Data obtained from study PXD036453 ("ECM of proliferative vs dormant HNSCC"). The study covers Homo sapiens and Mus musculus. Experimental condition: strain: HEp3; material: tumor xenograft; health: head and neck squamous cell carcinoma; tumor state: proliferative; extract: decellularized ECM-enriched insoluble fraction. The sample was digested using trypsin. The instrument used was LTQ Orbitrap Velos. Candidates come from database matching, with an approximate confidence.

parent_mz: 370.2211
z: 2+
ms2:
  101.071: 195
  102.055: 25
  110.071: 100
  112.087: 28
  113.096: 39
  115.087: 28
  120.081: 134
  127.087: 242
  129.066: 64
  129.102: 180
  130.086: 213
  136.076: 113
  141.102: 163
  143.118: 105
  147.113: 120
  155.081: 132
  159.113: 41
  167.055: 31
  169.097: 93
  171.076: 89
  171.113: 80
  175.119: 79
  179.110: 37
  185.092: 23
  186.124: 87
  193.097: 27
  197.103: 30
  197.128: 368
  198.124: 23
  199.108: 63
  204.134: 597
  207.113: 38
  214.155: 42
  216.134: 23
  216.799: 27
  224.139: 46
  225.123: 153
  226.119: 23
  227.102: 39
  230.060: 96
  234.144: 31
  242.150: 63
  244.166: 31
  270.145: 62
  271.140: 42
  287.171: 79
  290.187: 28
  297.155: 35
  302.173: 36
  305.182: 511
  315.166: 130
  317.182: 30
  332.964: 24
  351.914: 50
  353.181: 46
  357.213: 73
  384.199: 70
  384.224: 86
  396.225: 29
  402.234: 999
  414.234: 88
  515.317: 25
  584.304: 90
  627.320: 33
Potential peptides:
1. (-17.03)-QLIPTGK 0.98
Molecular formula: C34H58N8O10; Theoretical neutral mass: 738.4276 Da; Bonds covered: 5 of 6; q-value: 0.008
Annotated peaks:
402.234,y4
204.134,y2
305.182,y3
197.128,a2
130.086,y1-NH3
101.071,imm. Q
129.102,y1-H2O
225.123,b2
147.113,y1
186.124,y2-H2O
384.224,y4-H2O
171.113,int PT-CO
287.171,y3-H2O
199.108,int PT
207.113,b2-H2O
515.317,y5